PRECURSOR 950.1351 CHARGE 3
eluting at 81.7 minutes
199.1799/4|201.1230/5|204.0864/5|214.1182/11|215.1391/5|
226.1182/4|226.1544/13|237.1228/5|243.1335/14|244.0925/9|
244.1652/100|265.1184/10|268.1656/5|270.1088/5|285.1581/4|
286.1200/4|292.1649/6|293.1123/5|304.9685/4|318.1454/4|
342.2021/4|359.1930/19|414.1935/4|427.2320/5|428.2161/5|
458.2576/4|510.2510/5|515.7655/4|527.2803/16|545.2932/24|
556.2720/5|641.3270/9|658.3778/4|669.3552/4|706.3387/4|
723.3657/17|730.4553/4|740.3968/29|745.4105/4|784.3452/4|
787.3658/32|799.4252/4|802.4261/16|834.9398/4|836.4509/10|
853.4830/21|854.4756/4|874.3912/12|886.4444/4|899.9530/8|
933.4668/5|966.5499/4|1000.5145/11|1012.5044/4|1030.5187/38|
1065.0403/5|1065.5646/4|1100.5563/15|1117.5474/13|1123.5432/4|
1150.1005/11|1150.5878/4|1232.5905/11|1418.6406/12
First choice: AIENVNVIIATYEGEDSPMGSISVDPK
Chance of being right: 99%
Next best: none found
Formula: C123H198N30O45S; Calculated mass: 2847.3848 Da; Precursor error: -0.5 ppm; Matched intensity: 70%; Bonds covered: 18 of 26; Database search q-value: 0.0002; Species: Dreissena polymorpha; Precursor neutral mass: 2847.383 Da
Identified fragments: 201.1230: int(SI) | 214.1182: int(NV) | 215.1391: int(IE-CO) | 226.1544: y2-H2O | 237.1228: int(TY-CO) | 243.1335: int(IE) | 244.0925: int(EN) | 244.1652: y2 | 265.1184: int(TY) | 286.1200: int(PMG) | 293.1123: int(YE) | 359.1930: y3 | 427.2320: int(NVNV) | 428.2161: b4 | 458.2576: y4 | 510.2510: b5-NH3 | 515.7655: y10++ | 527.2803: b5 | 545.2932: y5 | 641.3270: b6 | 658.3778: y6 | 723.3657: b7-NH3 | 740.3968: b7 | 745.4105: y7 | 802.4261: y8 | 836.4509: b8-NH3 | 853.4830: b8 | 933.4668: y9 | 966.5499: b9 | 1012.5044: y10-H2O | 1030.5187: y10 | 1117.5474: y11 | 1232.5905: y12 | 1418.6406: y14

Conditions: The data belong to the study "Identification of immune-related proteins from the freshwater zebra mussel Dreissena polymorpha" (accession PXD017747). Organism(s): Dreissena polymorpha. Enzymatic digestion was performed using trypsin. Which instrument? Q Exactive HF.